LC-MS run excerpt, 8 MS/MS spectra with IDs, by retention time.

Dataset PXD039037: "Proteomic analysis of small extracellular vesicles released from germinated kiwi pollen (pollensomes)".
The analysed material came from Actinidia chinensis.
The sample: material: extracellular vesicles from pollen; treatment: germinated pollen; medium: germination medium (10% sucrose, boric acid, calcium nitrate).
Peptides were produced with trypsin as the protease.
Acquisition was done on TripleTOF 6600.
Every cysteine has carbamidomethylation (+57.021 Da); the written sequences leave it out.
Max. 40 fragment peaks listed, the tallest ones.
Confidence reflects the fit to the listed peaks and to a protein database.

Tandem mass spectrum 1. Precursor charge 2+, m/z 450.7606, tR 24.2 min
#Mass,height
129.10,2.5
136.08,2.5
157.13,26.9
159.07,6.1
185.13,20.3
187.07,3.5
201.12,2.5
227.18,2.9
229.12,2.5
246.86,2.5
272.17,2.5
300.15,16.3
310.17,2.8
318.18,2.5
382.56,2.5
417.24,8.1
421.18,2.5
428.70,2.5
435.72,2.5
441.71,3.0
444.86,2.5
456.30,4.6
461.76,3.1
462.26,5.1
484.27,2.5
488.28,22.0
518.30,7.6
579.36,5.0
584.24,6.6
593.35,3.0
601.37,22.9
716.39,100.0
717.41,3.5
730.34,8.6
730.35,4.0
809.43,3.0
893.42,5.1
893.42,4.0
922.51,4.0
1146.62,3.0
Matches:
  ALDLAVNGK [confident, 99%]
Molecular formula: C39H69N11O13
Precursor error: -1.1 ppm
Intensity explained: 66%
Species: Actinidia chinensis
Residues whose order the peaks leave open: A1-L2, N7-K9
Marked peaks: [(318.18, "y3"), (417.24, "y4"), (488.28, "y5"), (601.37, "y6"), (716.39, "y7"), (185.13, "b2"), (300.15, "b3"), (484.27, "b5"), (157.13, "a2"), (229.12, "LD internal")]

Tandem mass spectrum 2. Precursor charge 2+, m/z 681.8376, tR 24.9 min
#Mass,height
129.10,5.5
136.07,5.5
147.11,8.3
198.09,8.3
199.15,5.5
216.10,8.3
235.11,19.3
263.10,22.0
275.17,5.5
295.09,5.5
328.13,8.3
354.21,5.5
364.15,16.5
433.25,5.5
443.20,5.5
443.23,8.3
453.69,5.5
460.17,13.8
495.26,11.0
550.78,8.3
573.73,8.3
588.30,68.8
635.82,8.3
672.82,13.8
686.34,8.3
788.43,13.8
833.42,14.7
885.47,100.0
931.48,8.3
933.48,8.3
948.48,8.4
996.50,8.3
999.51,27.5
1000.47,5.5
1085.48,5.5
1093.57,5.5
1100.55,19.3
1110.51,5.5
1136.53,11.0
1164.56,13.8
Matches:
  DFTNPSLPSEQK [fairly confident, 90%]
Molecular formula: C59H91N15O22
Precursor error: +10.5 ppm
Intensity explained: 65%
Residues whose order the peaks leave open: D1-F2, P5-L7, P8-E10
Marked peaks: [(147.11, "y1"), (275.17, "y2"), (588.30, "y5"), (885.47, "y8"), (443.23, "y8(2+)"), (999.51, "y9"), (1100.55, "y10"), (550.78, "y10(2+)"), (263.10, "b2"), (364.15, "b3"), (129.10, "y1-H2O"), (460.17, "b4-H2O"), (235.11, "a2"), (672.82, "precursor-H2O(2+)"), (198.09, "TN-H2O internal"), (216.10, "TN internal")]

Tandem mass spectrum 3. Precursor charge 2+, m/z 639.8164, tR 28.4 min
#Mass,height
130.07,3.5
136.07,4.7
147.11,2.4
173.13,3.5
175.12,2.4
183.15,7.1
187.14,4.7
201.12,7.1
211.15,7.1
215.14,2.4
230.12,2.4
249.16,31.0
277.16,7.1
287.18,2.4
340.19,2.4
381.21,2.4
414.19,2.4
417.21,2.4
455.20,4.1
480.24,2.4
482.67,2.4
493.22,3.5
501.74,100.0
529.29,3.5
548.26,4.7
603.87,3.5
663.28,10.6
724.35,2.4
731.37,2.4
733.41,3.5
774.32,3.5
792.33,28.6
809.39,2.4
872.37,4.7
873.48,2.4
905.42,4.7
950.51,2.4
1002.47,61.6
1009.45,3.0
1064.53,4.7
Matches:
  YIPLEDMQNR [fairly confident, 90%]
Molecular formula: C55H87N15O18S
Precursor error: +8.5 ppm
Intensity explained: 77%
Species: Actinidia chinensis
Residues whose order the peaks leave open: Y1-I2, Q8-N9
Marked peaks: [(175.12, "y1"), (417.21, "y3"), (548.26, "y4"), (663.28, "y5"), (792.33, "y6"), (905.42, "y7"), (1002.47, "y8"), (501.74, "y8(2+)"), (277.16, "b2"), (731.37, "b6"), (774.32, "y6-H2O"), (493.22, "y8-NH3(2+)"), (249.16, "a2"), (211.15, "IP internal"), (340.19, "PLE internal"), (136.07, "imm(Y)")]

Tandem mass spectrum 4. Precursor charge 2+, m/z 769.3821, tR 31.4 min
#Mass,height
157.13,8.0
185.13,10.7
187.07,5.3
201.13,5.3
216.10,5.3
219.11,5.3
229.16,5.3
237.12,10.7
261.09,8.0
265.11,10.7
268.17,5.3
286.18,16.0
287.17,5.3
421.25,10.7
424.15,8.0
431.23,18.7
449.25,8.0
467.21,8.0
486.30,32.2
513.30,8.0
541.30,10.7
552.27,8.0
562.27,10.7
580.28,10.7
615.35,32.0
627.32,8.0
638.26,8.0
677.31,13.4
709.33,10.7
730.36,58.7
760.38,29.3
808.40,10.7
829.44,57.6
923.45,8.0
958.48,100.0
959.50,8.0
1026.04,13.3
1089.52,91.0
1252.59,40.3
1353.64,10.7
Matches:
  LATYMEVDEPTLR [confident, 99%]
Molecular formula: C67H108N16O23S
Precursor error: +0.2 ppm
Intensity explained: 80%
Species: Actinidia chinensis
Residues whose order the peaks leave open: L1-A2, P10-R13
Marked peaks: [(486.30, "y4"), (615.35, "y5"), (730.36, "y6"), (829.44, "y7"), (958.48, "y8"), (1089.52, "y9"), (1252.59, "y10"), (1353.64, "y11"), (677.31, "y11(2+)"), (185.13, "b2"), (286.18, "b3"), (449.25, "b4"), (580.28, "b5"), (709.33, "b6"), (808.40, "b7"), (431.23, "b4-H2O"), (562.27, "b5-H2O"), (157.13, "a2"), (760.38, "precursor-H2O(2+)"), (261.09, "ME internal"), (424.15, "YME internal")]

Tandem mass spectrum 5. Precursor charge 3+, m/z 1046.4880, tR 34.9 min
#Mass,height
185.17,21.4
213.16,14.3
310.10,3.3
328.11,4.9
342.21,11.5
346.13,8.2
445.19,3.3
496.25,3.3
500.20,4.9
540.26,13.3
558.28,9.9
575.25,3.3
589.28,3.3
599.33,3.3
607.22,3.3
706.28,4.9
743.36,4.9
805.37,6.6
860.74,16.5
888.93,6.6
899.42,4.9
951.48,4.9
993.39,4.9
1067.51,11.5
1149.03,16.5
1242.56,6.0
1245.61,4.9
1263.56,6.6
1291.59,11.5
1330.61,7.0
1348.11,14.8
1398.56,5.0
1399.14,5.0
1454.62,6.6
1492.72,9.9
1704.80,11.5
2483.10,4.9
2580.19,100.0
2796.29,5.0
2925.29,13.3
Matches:
  VIETDPGEYCVVAPDTEIFCEGEPVRR [fairly confident, 90%]
Molecular formula: C135H209N35O47S2
Precursor error: -1.9 ppm
Intensity explained: 71%
Species: Actinidia chinensis
Residues whose order the peaks leave open: V1-I2, G7-E8, C10-V11, V12-A13, P14-D15, T16-R27
Marked peaks: [(1492.72, "y12"), (1704.80, "y14"), (1067.51, "y18(2+)"), (1149.03, "y19(2+)"), (2483.10, "y21"), (2580.19, "y22"), (1348.11, "y23(2+)"), (2796.29, "y24"), (2925.29, "y25"), (213.16, "b2"), (342.21, "b3"), (558.28, "b5"), (1263.56, "b11"), (1245.61, "y10-NH3"), (1454.62, "y25-NH3(2+)"), (540.26, "b5-H2O"), (185.17, "a2"), (346.13, "ETD internal"), (607.22, "PGEYC internal")]

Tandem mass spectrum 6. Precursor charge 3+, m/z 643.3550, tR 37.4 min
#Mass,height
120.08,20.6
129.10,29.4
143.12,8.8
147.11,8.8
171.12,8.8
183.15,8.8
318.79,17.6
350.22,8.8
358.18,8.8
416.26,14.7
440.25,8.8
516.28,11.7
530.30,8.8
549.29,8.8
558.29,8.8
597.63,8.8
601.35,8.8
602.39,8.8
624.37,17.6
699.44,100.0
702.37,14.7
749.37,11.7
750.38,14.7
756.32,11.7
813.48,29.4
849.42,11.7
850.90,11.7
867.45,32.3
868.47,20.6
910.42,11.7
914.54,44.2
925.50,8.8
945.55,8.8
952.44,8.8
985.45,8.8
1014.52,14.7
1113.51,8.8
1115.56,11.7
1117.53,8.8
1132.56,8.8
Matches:
  KVPDLAENFTNPAASLLK [fairly confident, 90%]
Molecular formula: C87H142N22O27
Precursor error: +0.9 ppm
Intensity explained: 56%
Residues whose order the peaks leave open: K1-D4, L5-A6, E7-N8, A13-L17
Marked peaks: [(147.11, "y1"), (602.39, "y6"), (699.44, "y7"), (350.22, "y7(2+)"), (813.48, "y8"), (914.54, "y9"), (440.25, "b4"), (624.37, "b6"), (867.45, "b8"), (1014.52, "b9"), (1115.56, "b10"), (558.29, "b10(2+)"), (129.10, "y1-H2O"), (549.29, "b10-H2O(2+)"), (120.08, "imm(F)")]

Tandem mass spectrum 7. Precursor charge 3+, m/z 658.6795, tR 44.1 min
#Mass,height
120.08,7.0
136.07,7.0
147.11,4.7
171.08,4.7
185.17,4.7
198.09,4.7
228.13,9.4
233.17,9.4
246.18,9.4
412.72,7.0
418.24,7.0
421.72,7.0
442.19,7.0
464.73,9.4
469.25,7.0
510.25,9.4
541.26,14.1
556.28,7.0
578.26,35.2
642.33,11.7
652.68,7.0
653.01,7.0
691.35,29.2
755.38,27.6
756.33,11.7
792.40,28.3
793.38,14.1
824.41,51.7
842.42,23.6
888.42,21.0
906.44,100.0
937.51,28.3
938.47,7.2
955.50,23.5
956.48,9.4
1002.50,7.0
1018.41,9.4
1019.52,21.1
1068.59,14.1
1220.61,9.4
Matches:
  TPSQEVISIINTLCGDVK [confident, 99%]
Molecular formula: C84H144N22O30S
Precursor error: +1.4 ppm
Intensity explained: 76%
Residues whose order the peaks leave open: T1-I7, G15-D16
Marked peaks: [(147.11, "y1"), (246.18, "y2"), (418.24, "y4"), (578.26, "y5"), (691.35, "y6"), (792.40, "y7"), (906.44, "y8"), (1019.52, "y9"), (510.25, "y9(2+)"), (755.38, "b7"), (842.42, "b8"), (955.50, "b9"), (1068.59, "b10"), (888.42, "y8-H2O"), (1002.50, "y9-NH3"), (824.41, "b8-H2O"), (937.51, "b9-H2O"), (938.47, "b9-NH3"), (652.68, "precursor-H2O(3+)"), (653.01, "precursor-NH3(3+)"), (442.19, "PSQE internal"), (541.26, "PSQEV internal")]

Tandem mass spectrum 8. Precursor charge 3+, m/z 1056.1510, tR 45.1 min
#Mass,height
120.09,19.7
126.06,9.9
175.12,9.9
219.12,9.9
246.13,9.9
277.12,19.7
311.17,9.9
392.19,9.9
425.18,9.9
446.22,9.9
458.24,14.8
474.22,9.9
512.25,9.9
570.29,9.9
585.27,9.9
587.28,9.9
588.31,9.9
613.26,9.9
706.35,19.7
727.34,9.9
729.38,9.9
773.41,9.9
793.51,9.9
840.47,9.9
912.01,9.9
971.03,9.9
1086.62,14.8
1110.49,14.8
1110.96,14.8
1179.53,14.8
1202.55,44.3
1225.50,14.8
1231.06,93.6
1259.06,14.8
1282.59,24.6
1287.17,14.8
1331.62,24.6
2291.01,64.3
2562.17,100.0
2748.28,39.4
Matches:
  AAFESVTGIAPEFVLFFDCSEEEMERR [fairly confident, 90%]
Molecular formula: C140H208N34O46S2
Precursor error: -3.5 ppm
Intensity explained: 54%
Species: Actinidia chinensis
Residues whose order the peaks leave open: A1-E4, S5-V6, P11-D18, C19-R26
Marked peaks: [(175.12, "y1"), (1225.50, "y9"), (613.26, "y9(2+)"), (1110.49, "y17(2+)"), (2291.01, "y18"), (1202.55, "y19(2+)"), (1231.06, "y20(2+)"), (2562.17, "y21"), (2748.28, "y23"), (706.35, "b7"), (587.28, "b6-H2O")]